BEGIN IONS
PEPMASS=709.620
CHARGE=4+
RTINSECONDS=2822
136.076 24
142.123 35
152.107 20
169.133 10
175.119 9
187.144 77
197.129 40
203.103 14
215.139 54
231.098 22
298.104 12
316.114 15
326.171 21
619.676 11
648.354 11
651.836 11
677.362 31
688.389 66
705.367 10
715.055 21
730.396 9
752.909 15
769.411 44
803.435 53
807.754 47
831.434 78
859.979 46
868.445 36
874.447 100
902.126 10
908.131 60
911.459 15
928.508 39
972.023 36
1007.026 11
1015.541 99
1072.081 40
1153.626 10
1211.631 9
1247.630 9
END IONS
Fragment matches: y1 = 175.119, y6 = 730.396, y12^2+ = 688.389, y13^2+ = 752.909, y14^2+ = 803.435, y15^2+ = 859.979, y16^2+ = 928.508, y17^2+ = 972.023, y17^3+ = 648.354, y18^2+ = 1015.541, y18^3+ = 677.362, y19^2+ = 1072.081, y19^3+ = 715.055, y20^3+ = 769.411, y21^3+ = 807.754, y22^3+ = 831.434, y23^3+ = 874.447, y24^3+ = 908.131, b2 = 215.139, y18-NH3^2+ = 1007.026, b2-H2O = 197.129, b3-H2O = 326.171, a2 = 187.144, prec-NH3^4+ = 705.367, int TE-CO = 203.103, int TE = 231.098, int EAD-H2O = 298.104, int EAD = 316.114, immonium Y = 136.076
Putative peptide: LTEADYLSSHLTEGPHRVVAHLYAR, probability 0.99
Mods: none | Calculated mass: 2834.4464 Da | Intensity explained: 86% | Bond coverage: 15 of 24 | Source protein: Tudor-interacting repair regulator protein (NUDT16L1, Q9BRJ7) | Residues: 91-115 | Species: Homo sapiens | Precursor neutral mass: 2834.451 Da

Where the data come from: The origin of the sample is Homo sapiens. The protein sample was treated with trypsin for digestion. Fragmentation used: HCD.